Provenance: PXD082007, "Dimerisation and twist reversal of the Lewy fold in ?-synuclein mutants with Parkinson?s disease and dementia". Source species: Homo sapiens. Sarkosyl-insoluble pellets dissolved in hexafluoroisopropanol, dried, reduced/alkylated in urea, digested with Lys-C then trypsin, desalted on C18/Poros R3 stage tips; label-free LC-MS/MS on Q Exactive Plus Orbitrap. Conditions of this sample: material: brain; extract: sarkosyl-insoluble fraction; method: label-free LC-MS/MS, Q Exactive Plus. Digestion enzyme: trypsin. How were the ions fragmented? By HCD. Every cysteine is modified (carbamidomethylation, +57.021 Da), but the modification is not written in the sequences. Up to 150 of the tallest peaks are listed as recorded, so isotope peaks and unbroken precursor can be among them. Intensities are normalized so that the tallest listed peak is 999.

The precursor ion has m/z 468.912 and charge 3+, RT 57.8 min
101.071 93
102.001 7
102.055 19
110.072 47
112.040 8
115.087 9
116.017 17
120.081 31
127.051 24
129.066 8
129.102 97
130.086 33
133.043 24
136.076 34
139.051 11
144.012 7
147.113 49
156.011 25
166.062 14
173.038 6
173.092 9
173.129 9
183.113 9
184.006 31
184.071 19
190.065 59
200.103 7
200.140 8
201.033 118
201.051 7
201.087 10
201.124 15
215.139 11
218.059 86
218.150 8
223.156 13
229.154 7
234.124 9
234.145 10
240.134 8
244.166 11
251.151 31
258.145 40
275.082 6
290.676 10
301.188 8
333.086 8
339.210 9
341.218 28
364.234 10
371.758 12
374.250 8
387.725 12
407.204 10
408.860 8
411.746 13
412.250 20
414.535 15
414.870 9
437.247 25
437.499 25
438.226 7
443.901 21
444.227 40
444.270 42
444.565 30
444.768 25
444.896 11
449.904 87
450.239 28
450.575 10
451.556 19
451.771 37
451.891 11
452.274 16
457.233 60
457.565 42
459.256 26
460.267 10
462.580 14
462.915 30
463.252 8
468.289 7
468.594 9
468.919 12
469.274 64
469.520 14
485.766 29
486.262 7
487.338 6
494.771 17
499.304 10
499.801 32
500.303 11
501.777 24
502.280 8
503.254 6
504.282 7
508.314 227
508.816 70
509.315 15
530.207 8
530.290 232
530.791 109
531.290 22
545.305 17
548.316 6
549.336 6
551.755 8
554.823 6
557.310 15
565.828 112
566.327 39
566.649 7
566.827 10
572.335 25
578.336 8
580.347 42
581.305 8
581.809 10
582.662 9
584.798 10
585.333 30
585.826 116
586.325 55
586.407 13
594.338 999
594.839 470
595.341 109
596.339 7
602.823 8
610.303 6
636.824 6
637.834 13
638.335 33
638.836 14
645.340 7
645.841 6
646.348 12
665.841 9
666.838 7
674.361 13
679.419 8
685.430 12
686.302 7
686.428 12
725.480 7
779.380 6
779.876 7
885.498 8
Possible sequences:
#1 GCGDLCRVLRAK 99%
Chemical formula: C56H101N21O17S2
Monoisotopic mass: 1403.7126 Da
Intensity explained: 57%
Cleavages seen: 11 of 11
Source protein: Ribonuclease inhibitor (RNH1, P13489)
Location: 272-283
Taxon: Homo sapiens
Neutral mass: 1403.714 Da
Fragment annotation:
y1: 147.113
y2: 218.150
y3: 374.250
y4: 487.338
y5: 586.407
y6++: 371.758
y7++: 451.771
y8++: 508.314
y9++: 565.828
y10++: 594.338
y11+++: 449.904
b2: 218.059
b3: 275.082
y1-H2O: 129.102
y1-NH3: 130.086
y2-H2O: 200.140
y2-NH3: 201.124
y6-NH3: 725.480
y8-NH3++: 499.801
y9-NH3++: 557.310
y10-H2O++: 585.333
y10-NH3++: 585.826
y11-NH3++: 665.841
a2: 190.065
CGD internal: 333.086
imm C(cam): 133.043
y11+++ iso1: 450.239
y11+++ iso2: 450.575
y7++ iso1: 452.274
y8-NH3++ iso1: 500.303
y8++ iso1: 508.816
y8++ iso2: 509.315
y9++ iso1: 566.327
y9++ iso2: 566.827
y10-NH3++ iso1: 586.325
y10++ iso1: 594.839
y10++ iso2: 595.341